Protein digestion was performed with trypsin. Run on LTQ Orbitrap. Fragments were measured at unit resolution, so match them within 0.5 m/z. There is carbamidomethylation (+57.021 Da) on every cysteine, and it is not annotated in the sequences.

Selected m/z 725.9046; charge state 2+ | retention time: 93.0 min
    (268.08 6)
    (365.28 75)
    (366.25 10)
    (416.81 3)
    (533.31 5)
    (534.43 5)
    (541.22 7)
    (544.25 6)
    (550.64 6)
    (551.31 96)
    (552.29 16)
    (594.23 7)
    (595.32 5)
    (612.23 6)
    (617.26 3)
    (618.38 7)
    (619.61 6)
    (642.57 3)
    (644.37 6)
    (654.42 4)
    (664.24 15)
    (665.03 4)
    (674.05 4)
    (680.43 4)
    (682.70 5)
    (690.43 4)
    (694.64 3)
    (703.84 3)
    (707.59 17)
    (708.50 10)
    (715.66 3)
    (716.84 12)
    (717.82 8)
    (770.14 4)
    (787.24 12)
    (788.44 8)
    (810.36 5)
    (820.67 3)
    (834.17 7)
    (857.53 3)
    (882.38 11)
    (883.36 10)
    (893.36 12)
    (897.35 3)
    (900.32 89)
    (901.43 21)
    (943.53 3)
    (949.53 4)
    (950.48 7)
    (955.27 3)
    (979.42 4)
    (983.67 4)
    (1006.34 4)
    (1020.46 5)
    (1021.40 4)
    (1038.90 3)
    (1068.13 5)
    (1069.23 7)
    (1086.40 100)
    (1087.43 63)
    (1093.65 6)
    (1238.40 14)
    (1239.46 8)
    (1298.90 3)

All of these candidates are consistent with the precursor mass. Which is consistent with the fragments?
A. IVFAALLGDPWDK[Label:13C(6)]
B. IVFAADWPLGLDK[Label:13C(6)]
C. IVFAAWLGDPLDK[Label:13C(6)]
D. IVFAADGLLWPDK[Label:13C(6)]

Which one? D, IVFAADGLLWPDK[Label:13C(6)]. The matched b and y ions number 8 for A, 10 for B, 6 for C and 15 for D.

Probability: 99%
Annotated peaks:
1086.40  b10
551.31  y4
900.32  b9
365.28  y3
1087.43  b10 13C
901.43  b9 13C
552.29  y4 13C
664.24  y5
1238.40  y11
787.24  b8
716.84  parent-H2O 2+
882.38  b9-H2O
366.25  y3 13C
1239.46  y11 13C
788.44  b8 13C
834.17  y7
268.08  y2
1020.46  y9
1021.40  y9 13C
949.53  y8
674.05  b7
617.26  b6